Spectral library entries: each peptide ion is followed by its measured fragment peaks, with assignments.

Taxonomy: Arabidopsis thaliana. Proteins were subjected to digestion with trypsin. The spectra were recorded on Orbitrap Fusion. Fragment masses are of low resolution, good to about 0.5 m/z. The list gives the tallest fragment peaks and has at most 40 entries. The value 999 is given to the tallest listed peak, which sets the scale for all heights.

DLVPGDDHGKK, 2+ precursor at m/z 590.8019
(853.41 999) y8
(229.05 768) b2
(427.21 692) y8 2+
(854.39 558) y8 M+1
(201.14 454) a2
(427.79 256)
(469.28 196) y4
(476.74 161) y9 2+
(418.12 126) y8-H2O 2+
(129.18 121) y1-H2O or y2-H2O 2+
(362.61 113)
(533.66 108) y10 2+
(477.19 106)
(328.14 97) b3
(835.36 95) y8-H2O
(494.21 83)
(756.27 76) y7
(579.09 73)
(584.20 67) y5
(707.09 64)
(384.99 60)
(726.14 60)
(533.10 57)
(229.61 56)
(578.19 55)
(534.22 54)
(524.64 52)
(415.83 51)
(175.07 50)
(836.35 48)
(470.51 47)
(230.12 42)
(202.24 39)
(415.01 37)
(353.40 37)
(952.55 36) y9
(323.17 36)
(725.27 34)
(258.95 31)
(110.06 30) imm H
Match confidence: firm